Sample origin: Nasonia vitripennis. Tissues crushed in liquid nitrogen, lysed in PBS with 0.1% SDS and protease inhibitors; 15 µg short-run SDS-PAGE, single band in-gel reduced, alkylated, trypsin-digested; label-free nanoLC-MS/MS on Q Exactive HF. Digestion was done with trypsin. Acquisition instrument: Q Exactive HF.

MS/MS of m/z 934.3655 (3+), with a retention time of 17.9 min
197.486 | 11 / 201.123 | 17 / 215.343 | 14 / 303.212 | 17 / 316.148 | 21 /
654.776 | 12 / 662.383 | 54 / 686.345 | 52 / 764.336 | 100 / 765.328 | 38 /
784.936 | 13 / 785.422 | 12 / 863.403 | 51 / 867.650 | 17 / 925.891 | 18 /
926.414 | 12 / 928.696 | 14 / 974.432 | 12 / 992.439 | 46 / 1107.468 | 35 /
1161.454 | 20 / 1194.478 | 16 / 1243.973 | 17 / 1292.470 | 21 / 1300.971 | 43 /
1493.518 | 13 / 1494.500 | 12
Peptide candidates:
* SIDEC[Carbamidomethyl]NGRNDC[Carbamidomethyl]GDNSDEVGC[Carbamidomethyl]DEKR, 90%
Elemental formula: C103H165N37O49S3
Calculated monoisotopic mass: 2800.0719 Da
Mass error: +1.0 ppm
Share of listed intensity explained: 62%
Cleavages seen: 9 of 23
Observed mass: 2800.075 Da
Order taken from the database: S1-I2, E4-D10, C11-D13, N14-S15, G19-E22, K23-R24
Ion assignments: y6 (764.336) | y7 (863.403) | y8 (992.439) | y22^2 (1300.971) | y9 (1107.468) | b3 (316.148) | y22-NH3^2 (1292.470) | b10 (1161.454) | y22^3 (867.650) | b2 (201.123) | y2 (303.212) | prec-NH3^3 (928.696) | b13 (1493.518) | y11^2 (654.776) | y8-H2O (974.432)